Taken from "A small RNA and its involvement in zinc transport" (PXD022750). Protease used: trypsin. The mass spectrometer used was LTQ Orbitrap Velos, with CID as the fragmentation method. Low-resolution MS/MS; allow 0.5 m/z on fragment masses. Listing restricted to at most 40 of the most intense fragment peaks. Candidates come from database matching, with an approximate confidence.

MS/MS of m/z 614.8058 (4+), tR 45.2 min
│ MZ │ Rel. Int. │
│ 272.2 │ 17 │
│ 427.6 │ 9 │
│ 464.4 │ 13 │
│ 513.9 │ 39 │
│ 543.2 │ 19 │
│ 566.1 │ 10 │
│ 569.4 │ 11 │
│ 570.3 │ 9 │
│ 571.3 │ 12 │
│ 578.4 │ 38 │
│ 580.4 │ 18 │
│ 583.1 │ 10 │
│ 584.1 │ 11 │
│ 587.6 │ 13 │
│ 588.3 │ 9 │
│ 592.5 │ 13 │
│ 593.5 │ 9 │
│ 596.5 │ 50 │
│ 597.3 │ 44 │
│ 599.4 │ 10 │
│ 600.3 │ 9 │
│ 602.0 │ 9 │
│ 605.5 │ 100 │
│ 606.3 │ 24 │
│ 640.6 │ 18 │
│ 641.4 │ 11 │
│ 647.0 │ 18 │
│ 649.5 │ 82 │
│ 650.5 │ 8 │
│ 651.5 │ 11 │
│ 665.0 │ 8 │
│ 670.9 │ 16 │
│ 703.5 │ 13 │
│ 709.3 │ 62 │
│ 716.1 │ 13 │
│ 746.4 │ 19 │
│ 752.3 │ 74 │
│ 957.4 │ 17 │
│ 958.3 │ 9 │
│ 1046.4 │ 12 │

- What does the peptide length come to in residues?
  23 amino acid residues.

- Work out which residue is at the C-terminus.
  R = arginine.

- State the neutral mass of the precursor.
  2455.194 Da, the result of (m/z minus 1.00728) times 4.

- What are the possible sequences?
  DSEDAVKGEDIAAEVNRNPGTIR
Conf.: 0.99

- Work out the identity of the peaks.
  272.2 is y5²⁺, 464.4 is y8²⁺, 513.9 is y9²⁺, 543.2 is y5, 571.3 is b11-H2O²⁺ or y16³⁺, 578.4 is y10²⁺, 580.4 is b11²⁺, 649.5 is y12²⁺, 651.5 is b13²⁺, 709.3 is y20³⁺, 716.1 is b14²⁺, 752.3 is y21³⁺, 957.4 is b18²⁺, 1046.4 is b10

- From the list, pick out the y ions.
  y5, y8, y9, y10, y12, y20 and y21.

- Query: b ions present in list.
  b10, b11, b13, b14 and b18.

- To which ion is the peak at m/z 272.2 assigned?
  m/z 272.2 is y5²⁺: the last 5 residues (PGTIR), charge 2+.